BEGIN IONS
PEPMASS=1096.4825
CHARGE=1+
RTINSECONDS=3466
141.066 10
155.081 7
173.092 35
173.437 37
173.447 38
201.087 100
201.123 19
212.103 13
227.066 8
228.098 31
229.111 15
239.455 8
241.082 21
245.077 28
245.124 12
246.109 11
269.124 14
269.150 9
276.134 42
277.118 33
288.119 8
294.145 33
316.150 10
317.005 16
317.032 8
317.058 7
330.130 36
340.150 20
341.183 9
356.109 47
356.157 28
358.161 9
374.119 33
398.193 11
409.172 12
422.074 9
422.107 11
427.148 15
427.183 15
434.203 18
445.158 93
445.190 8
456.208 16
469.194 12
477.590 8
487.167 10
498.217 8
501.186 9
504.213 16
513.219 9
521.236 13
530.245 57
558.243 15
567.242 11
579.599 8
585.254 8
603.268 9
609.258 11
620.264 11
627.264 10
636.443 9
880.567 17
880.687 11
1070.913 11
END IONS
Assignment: AEEDLSGTQF (prob. 0.99)
PTMs: none
Monoisotopic mass: 1095.4720 Da
Error: +2.9 ppm
Bonds covered: 5 of 9
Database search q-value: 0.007
Observed mass: 1095.475 Da
Order not fixed by the main ion series: A1-E2, S6-T8, Q9-F10
Marked peaks:
173.092 → a2
201.087 → b2
228.098 → int. SGT-H2O
246.109 → int. SGT
276.134 → y2-H2O
294.145 → y2
316.150 → int. DLS
330.130 → b3
340.150 → int. EDL-H2O
356.109 → int. EED-H2O
358.161 → int. EDL
374.119 → int. EED
434.203 → y4-H2O
445.158 → b4
445.190 → int. EDLS
521.236 → y5-H2O
530.245 → a5
558.243 → b5
627.264 → b6-H2O

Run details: The analysed material came from Homo sapiens. Keep in mind that nobody digested this sample with a protease before measuring it. The mass spectrometer used for acquisition was Orbitrap Fusion.